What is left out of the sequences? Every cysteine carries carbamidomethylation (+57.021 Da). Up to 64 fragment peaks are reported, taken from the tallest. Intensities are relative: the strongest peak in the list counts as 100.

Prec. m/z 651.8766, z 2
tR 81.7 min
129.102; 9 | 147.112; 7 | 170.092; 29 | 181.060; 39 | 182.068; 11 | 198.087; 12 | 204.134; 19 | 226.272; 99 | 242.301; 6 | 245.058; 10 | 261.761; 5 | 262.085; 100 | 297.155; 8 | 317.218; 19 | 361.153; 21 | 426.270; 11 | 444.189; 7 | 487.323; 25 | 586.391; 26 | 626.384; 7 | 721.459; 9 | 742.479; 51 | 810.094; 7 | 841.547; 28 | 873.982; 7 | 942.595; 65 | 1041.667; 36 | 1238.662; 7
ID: NM[Oxidation]VTVGVVGLLGK (near certain)
PTMs: oxidation on M2 | Theoretical neutral mass: 1301.7377 Da | Explained intensity: 65% | Backbone bonds with an ion: 9 of 12 | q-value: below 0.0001 | Protein: Mur ligase central domain-containing protein (CHLRE_12g519900v5, A0A2K3D404) | Taxon: Chlamydomonas reinhardtii | Precursor neutral mass: 1301.739 Da | Residues whose order the peaks leave open: N1-M2, G6-V7, G9-L10
Annotated peaks: 262.085: b_2, 942.595: y_10, 742.479: y_8, 1041.667: y_11, 841.547: y_9, 586.391: y_6, 487.323: y_5, 361.153: b_3, 317.218: y_3, 204.134: y_2, 198.087: b_2-CH4SO, 245.058: b_2-NH3, 129.102: y_1-H2O, 297.155: b_3-CH4SO, 147.112: y_1, 444.189: b_4-H2O

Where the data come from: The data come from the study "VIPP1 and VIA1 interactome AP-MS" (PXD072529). The study's record names Synechocystis sp. PCC 6803 and Chlamydomonas reinhardtii. Sample details: extract: co-immunoprecipitation eluate, in-gel trypsin digest. Proteins were proteolysed with trypsin. Fragmentation method: HCD.